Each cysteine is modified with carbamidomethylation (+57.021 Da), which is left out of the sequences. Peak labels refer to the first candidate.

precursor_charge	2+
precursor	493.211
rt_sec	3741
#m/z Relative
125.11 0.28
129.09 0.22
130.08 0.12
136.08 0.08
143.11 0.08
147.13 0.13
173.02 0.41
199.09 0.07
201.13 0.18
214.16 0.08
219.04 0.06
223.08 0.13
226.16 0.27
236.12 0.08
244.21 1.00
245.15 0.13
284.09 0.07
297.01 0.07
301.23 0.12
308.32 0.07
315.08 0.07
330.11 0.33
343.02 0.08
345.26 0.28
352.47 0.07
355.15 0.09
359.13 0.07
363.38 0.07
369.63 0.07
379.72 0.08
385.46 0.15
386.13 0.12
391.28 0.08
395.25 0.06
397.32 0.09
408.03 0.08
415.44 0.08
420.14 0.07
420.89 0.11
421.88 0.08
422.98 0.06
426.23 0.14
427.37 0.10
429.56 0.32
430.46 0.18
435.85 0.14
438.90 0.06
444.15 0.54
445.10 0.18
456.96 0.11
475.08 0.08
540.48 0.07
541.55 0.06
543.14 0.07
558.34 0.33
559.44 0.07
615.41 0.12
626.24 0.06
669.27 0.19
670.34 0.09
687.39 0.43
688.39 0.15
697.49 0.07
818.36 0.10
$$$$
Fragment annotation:
129.09	y1-H2O
147.13	y1
201.13	b2-H3PO4
226.16	y2-H2O
244.21	y2
330.11	b3-H3PO4
345.26	y3
540.48	y5-H2O
543.14	b5-H3PO4
558.34	y5
559.44	y5 isotope
687.39	y6
688.39	y6 isotope
818.36	y7
First choice: S[Phospho]MENVTPK 99%
Formula: C37H65N10O17PS
Share of listed intensity explained: 38%
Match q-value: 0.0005
Observed mass: 984.407 Da
Order not fixed by the main ion series: N4-V5

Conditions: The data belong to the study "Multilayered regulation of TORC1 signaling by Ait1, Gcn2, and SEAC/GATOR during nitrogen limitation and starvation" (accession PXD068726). Sample source (organism): Saccharomyces cerevisiae. The study examines how the TORC1 regulators Ait1, Gcn2 and SEAC/GATOR tune TORC1 signalling in budding yeast as cells shift from glutamine to proline medium and then to complete nitrogen starvation. Phosphoproteomics, with total protein measured from the enrichment flow-through, is compared across mutant strains and nitrogen conditions. Proteins were subjected to digestion with trypsin. Instrument used: Orbitrap Fusion Lumos. Fragment masses are of low resolution, good to about 0.5 m/z.